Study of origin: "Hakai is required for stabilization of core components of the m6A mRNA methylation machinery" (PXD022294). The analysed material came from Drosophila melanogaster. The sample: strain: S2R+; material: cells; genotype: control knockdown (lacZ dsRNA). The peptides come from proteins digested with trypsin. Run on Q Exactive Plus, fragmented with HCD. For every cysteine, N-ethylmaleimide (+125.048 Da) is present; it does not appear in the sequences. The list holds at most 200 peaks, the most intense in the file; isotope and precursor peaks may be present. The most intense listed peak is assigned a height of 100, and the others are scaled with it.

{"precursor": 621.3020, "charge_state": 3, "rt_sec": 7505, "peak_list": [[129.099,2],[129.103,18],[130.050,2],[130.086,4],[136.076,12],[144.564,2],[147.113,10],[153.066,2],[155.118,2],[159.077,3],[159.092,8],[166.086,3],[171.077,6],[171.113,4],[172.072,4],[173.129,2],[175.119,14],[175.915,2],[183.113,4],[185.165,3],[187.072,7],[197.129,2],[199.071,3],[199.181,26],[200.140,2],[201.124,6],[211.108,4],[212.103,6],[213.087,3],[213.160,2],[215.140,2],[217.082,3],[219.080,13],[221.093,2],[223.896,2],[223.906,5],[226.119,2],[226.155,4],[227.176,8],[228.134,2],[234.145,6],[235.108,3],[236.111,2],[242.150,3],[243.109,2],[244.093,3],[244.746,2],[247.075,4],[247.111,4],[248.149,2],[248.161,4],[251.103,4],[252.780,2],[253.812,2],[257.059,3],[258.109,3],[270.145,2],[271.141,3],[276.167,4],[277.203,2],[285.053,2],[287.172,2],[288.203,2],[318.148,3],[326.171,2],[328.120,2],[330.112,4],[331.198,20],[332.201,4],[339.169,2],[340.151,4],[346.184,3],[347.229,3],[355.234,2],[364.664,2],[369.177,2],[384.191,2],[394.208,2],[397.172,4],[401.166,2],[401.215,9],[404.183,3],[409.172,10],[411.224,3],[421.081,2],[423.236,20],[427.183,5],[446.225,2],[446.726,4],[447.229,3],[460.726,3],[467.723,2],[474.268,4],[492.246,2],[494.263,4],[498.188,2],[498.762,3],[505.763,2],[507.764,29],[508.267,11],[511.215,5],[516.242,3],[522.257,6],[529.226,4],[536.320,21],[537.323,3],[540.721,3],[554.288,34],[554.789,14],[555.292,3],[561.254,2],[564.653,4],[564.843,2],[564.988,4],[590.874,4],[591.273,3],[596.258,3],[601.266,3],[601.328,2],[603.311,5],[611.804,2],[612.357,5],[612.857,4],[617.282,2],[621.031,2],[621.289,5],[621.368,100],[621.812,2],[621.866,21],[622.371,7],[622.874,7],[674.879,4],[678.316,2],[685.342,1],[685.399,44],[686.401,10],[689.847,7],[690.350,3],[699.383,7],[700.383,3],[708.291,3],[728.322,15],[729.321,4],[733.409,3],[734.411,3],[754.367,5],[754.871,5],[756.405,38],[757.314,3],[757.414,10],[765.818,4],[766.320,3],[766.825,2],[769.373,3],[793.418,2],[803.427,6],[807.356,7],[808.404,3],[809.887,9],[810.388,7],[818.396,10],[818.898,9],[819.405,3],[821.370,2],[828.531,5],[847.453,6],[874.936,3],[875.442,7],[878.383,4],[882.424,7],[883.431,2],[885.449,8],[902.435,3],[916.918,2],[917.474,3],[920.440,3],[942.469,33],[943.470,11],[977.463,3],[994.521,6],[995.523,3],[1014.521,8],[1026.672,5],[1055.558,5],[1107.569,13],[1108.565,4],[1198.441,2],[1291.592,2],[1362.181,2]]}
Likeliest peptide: VM[Oxidation]KDSTELGEGYLFTR
Probability correct: 0.99
Modifications: oxidation on M2
Formula: C81H128N20O28S
Calculated mass: 1860.8928 Da
Precursor mass error: -4.6 ppm
Neutral mass: 1860.884 Da
Residues whose order the peaks leave open: V1-M2, K3-T6
Labelled peaks:
mz,ion
136.076,immonium Y
175.119,y1
183.113,b2-CH4SO
244.093,int. GEG
247.111,b2
276.167,y2
404.183,b7++
423.236,y3
460.726,b8++
536.320,y4
537.323,y4 isotope
678.316,b6
699.383,y5
700.383,y5 isotope
756.405,y6
757.414,y6 isotope
807.356,b7
808.404,y14++
885.449,y7
902.435,b8-H2O
920.440,b8
942.469,y8
943.470,y8 isotope
977.463,b9
1055.558,y9